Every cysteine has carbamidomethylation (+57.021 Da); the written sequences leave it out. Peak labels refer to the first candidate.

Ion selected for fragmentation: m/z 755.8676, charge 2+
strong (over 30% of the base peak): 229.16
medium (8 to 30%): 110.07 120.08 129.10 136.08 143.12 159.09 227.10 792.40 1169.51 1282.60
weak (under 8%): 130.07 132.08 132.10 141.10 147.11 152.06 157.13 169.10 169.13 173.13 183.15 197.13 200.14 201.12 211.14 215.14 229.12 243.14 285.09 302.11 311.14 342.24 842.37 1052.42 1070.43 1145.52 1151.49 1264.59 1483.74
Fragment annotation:
132.10 → y1
229.16 → y2
342.24 → y3
302.11 → b2
1070.43 → b8
1169.51 → b9
1282.60 → b10
211.14 → y2-H2O
1052.42 → b8-H2O
1151.49 → b9-H2O
1264.59 → b10-H2O
173.13 → TV-CO internal
201.12 → TV internal
110.07 → immonium H
159.09 → immonium W
Putative peptide: WDESWQHTVLPL
How sure: 0.85
Lower-ranked matches: something unlisted (confidence 0.15)
PTMs: none
Theoretical neutral mass: 1509.7252 Da
Matched intensity: 54%
Bond coverage: 5 of 11
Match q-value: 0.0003
Protein: Chitobiosyldiphosphodolichol beta-mannosyltransferase (Alg1, Q921Q3)
Species: Mus musculus
Residues whose order the peaks leave open: W1-D2, E3-T8

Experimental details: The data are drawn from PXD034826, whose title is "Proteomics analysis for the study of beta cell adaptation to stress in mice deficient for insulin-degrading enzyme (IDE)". The material is from Mus musculus. The enzyme used for digestion was trypsin. Run on timsTOF. Multiply charged fragments may be listed at their singly charged m/z, since the data were charge-deconvoluted.